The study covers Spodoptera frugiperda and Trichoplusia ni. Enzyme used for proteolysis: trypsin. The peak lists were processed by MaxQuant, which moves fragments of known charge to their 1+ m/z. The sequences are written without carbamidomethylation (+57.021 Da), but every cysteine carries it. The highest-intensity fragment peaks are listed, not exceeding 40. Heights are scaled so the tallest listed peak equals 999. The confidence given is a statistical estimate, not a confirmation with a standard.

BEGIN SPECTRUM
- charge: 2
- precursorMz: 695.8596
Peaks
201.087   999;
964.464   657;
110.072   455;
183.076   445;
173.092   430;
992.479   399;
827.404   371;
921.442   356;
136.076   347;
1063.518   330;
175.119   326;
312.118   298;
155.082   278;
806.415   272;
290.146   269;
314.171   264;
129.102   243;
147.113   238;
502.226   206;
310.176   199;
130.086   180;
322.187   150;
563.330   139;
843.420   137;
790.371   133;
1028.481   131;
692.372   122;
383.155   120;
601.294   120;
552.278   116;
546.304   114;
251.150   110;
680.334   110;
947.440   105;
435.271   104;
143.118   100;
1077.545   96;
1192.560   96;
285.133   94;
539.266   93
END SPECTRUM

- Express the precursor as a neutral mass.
  Using (m/z − 1.00728) × 2, the mass is 1389.705 Da.

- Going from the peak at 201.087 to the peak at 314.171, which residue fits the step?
  They sit 113.084 apart, and that matches leucine or isoleucine (L/I) (residue mass 113.084).

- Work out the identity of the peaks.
  y1 +K 147.113 | y2 +Y 310.176 | y4 +NQ 552.278 | y5 +Q 680.334 | y6 +F 827.404 | y7 +H 964.464 | y8 +L 1077.545 | b2 +EA 201.087 | b3 +L 314.171 | y1-18 129.102 | y1-17 130.086 | y7-17 947.440 | b2-18 183.076 | b5-18 546.304 | a2 173.092 | int. LH 251.150 | int. HF 285.133 | int. ALLH 435.271 | imm(H) 110.072 | imm(Y) 136.076

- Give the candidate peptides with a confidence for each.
  EALLHFQNQYK (prob. 99%)

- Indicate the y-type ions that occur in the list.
  y1, y2, y4, y5, y6, y7 and y8.

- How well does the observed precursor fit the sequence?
  Theory gives m/z 695.8593; the error is then +0.4 ppm.

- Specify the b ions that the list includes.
  b2 and b3.